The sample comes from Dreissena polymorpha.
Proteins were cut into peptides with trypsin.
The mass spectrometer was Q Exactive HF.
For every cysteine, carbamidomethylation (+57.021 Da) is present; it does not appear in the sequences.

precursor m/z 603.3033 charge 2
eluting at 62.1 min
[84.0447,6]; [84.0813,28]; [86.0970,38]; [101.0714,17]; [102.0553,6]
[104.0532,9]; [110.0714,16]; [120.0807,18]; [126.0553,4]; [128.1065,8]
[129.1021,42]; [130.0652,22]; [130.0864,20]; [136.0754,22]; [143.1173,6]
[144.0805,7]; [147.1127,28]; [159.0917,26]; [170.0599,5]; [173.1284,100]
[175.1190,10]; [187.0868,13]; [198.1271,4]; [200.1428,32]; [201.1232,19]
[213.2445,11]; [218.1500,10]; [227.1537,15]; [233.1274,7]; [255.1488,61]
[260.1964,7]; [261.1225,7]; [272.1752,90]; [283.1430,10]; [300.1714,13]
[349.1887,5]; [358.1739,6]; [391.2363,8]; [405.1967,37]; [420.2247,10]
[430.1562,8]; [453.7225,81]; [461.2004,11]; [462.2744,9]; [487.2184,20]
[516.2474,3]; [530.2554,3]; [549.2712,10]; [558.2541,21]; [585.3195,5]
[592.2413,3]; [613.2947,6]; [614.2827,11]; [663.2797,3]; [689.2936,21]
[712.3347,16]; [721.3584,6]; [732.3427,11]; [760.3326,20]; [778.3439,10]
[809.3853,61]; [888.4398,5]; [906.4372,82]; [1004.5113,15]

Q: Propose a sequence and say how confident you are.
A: WLPPYEAMAK [99%]

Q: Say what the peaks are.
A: 272.18 is a2, 906.44 is y8, 453.72 is y8^2, 809.39 is y7, 129.10 is y1-H2O, 86.10 is imm L/I, 405.20 is y7^2, 147.11 is y1, 84.08 is imm K-NH3, 159.09 is imm W, 136.08 is imm Y, 558.25 is int(PPYEA), 689.29 is int(PPYEAM), 130.09 is y1-NH3, 487.22 is int(PPYE), 201.12 is y2-NH3, 712.33 is y6, 300.17 is b2, 461.20 is int(PYEA), 549.27 is y5, 420.22 is y4, 218.15 is y2, 104.05 is imm M, 233.13 is int(PY-CO), 261.12 is int(PY), 358.17 is int(PPY), 102.06 is imm E, 84.04 is imm E-H2O, 349.19 is y3, 592.24 is int(PYEAM), 663.28 is int(PYEAMA)

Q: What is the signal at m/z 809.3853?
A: At m/z 809.3853 the ion is y7, which denotes the last 7 residues (PYEAMAK), charge 1+.